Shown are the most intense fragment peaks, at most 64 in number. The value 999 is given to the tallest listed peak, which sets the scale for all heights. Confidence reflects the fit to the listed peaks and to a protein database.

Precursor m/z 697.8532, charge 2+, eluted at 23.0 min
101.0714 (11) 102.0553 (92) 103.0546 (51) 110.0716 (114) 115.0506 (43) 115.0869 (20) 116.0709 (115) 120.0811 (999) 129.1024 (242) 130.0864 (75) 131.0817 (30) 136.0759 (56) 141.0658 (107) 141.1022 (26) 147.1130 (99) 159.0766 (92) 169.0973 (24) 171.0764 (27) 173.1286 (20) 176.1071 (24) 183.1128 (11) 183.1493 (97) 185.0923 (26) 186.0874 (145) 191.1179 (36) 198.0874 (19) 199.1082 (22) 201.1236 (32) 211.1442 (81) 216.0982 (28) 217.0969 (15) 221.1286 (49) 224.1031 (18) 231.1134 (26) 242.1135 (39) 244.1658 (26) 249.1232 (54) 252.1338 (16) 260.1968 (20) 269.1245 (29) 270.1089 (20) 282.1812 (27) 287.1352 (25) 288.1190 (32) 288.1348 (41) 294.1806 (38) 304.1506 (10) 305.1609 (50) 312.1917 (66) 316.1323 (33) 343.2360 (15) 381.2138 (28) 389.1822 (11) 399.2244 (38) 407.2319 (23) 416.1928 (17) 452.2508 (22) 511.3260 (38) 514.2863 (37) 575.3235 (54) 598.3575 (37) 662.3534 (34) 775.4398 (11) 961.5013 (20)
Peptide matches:
* GGAFTGEISPAM[Oxidation]IK | high
PTMs: oxidation on M12
Chemical formula: C61H99N15O20S
Precursor mass error: +0.5 ppm
Bond coverage: 9 of 13
Measured neutral mass: 1393.692 Da
Order not fixed by the main ion series: F4-T5, G6-E7, P10-A11
Annotation: [(147.1130, "y1"), (260.1968, "y2"), (407.2319, "y3"), (575.3235, "y5"), (662.3534, "y6"), (775.4398, "y7"), (961.5013, "y9"), (115.0506, "b2"), (186.0874, "b3"), (129.1024, "y1-H2O"), (130.0864, "y1-NH3"), (343.2360, "y3-CH4SO"), (511.3260, "y5-CH4SO"), (598.3575, "y6-CH4SO"), (416.1928, "b5-H2O"), (131.0817, "int(TG-CO)"), (141.0658, "int(TG-H2O)"), (141.1022, "int(PA-CO)"), (159.0766, "int(TG)"), (169.0973, "int(PA)"), (173.1286, "int(IS-CO)"), (183.1128, "int(IS-H2O)"), (185.0923, "int(SP)"), (201.1236, "int(IS)"), (221.1286, "int(FT-CO)"), (231.1134, "int(FT-H2O)"), (249.1232, "int(FT)"), (270.1089, "int(TGE-H2O)"), (288.1190, "int(TGE)"), (316.1323, "int(PAM[Oxidation])"), (102.0553, "E immonium"), (120.0811, "F immonium")]

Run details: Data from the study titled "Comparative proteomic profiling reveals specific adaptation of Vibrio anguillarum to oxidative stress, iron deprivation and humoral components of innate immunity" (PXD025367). The digest was prepared with trypsin. Tandem mass spectra were obtained on Q Exactive by means of HCD fragmentation.